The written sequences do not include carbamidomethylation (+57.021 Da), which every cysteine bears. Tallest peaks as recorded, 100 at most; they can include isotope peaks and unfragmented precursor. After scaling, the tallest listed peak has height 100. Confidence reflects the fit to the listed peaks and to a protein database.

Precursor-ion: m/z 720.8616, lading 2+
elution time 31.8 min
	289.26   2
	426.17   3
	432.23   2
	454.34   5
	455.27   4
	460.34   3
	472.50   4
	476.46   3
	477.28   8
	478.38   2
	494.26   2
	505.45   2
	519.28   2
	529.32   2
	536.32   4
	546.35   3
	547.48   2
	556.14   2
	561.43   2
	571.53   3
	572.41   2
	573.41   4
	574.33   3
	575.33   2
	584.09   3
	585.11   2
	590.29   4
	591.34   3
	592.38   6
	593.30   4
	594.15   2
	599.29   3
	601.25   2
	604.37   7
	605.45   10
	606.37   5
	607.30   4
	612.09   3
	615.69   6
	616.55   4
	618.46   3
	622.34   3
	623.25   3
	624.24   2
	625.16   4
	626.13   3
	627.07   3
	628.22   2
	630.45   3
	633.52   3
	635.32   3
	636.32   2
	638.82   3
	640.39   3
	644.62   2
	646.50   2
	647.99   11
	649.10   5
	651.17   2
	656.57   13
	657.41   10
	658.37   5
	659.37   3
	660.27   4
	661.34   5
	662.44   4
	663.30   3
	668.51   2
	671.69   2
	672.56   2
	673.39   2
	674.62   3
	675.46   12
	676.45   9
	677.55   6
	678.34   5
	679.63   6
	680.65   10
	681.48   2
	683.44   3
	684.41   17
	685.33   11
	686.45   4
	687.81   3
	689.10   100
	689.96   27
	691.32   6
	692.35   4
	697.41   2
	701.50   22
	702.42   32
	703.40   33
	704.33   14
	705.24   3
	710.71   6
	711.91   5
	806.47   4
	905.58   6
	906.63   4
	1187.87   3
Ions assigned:
- y5, 536.32
- y6, 635.32
- b6, 675.46
- b7, 806.47
- b8, 905.58
- b12(2+), 647.99
- b8 iso1, 906.63
Best match: PRHQGVMVGM(ox)GQK [70%]; alternatively something else [30%]

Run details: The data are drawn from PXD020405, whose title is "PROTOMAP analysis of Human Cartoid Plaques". Derived from Homo sapiens. Recorded for this sample: material: carotid atherosclerotic plaque tissue; clinical group: carotid atherosclerosis; method: SDS-PAGE in-gel tryptic digest, label-free LC-MS/MS; fraction: gel band 12. Proteins were proteolysed with trypsin. The experiment used CID for fragmentation. The fragment scans are low resolution (about ±0.5 m/z).